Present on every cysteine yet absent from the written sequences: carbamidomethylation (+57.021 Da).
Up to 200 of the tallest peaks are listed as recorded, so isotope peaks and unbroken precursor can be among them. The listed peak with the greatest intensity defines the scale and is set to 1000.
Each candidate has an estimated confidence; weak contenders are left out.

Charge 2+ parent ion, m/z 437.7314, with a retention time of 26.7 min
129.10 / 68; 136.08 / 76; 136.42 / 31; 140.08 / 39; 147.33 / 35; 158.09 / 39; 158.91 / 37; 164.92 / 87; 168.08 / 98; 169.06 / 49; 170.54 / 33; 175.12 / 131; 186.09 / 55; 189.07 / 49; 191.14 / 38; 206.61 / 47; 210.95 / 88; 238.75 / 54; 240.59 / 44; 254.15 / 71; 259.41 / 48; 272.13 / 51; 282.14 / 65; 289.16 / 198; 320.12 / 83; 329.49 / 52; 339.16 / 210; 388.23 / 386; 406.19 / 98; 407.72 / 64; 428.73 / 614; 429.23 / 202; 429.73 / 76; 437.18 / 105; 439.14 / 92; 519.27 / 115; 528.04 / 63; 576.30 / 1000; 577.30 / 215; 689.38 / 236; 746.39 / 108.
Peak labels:
- y1 +R, 175.12
- y2 +N, 289.16
- y3 +V, 388.23
- y4 +M, 519.27
- y5 +G, 576.30
- y6 +I, 689.38
- y7 +G, 746.39
- b2 +QG, 186.09
- y2-NH3, 272.13
- b2-H2O, 168.08
- b2-NH3, 169.06
- b3-NH3, 282.14
- b4-NH3, 339.16
- a2, 158.09
- prec-H2O^2+, 428.73
- internal-GM, 189.07
- prec-H2O^2+ isotope, 429.23
- prec-H2O^2+ 2nd isotope, 429.73
- y5 isotope, 577.30
Ranking:
1) QGIGMVNR: 0.99
Modifications: none
Elemental formula: C35H63N13O11S
Calculated mass: 873.4491 Da
Backbone bonds with an ion: 7 of 7
Precursor neutral mass: 873.448 Da
Residues whose order the peaks leave open: none

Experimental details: The sample is from Homo sapiens. Method used for fragmentation: HCD.